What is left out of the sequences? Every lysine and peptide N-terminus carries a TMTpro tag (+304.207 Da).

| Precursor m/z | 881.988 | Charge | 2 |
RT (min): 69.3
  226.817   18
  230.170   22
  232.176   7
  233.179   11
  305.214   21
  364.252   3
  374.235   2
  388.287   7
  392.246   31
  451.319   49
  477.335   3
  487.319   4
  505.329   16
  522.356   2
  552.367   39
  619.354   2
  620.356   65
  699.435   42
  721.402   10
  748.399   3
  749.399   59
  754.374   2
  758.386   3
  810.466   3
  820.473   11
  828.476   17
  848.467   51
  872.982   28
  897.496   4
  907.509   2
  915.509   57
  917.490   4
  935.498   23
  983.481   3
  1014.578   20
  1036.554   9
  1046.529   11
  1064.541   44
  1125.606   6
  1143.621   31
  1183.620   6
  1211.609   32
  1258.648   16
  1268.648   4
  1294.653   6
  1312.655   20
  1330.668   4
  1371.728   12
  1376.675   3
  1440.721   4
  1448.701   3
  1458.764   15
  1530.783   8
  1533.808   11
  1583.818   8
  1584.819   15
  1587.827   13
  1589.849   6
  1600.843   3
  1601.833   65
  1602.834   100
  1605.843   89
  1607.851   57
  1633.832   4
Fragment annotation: 451.319 is y1, 552.367 is y2, 699.435 is y3, 828.476 is y4, 915.509 is y5, 1014.578 is y6, 1143.621 is y7, 1258.648 is y8, 1371.728 is y9, 392.246 is b1, 505.329 is b2, 620.356 is b3, 749.399 is b4, 848.467 is b5, 935.498 is b6, 1064.541 is b7, 1211.609 is b8, 1312.655 is b9, 810.466 is y4-H2O, 897.496 is y5-H2O, 1125.606 is y7-H2O, 487.319 is b2-H2O, 917.490 is b6-H2O, 1046.529 is b7-H2O, 1294.653 is b9-H2O, 364.252 is a1, 477.335 is a2, 721.402 is a4, 820.473 is a5, 907.509 is a6, 1183.620 is a8, 872.982 is p-H2O(2+), 305.214 is intact tag
Possible sequences:
* SLDEVSEFTK, probability 99%
Mods: only the fixed ones; Chemical formula: C66[13C]14H129N13[15N]4O26; Backbone bonds with an ion: 9 of 9; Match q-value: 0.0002; Protein: Succinate--CoA ligase [ADP-forming] subunit beta (sucC, Q6MGW1); Position in protein: 65-74; Measured neutral mass: 1761.961 Da; Residues whose order the peaks leave open: none

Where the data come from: Source species: Bdellovibrio bacteriovorus HD100. The sample: strain: HD100 and K-12 MG1655; material: cell pellet; genotype: wild type; medium: Ca/HEPES buffer. Protease for the digest: trypsin. The measurements were made on Orbitrap Fusion Lumos.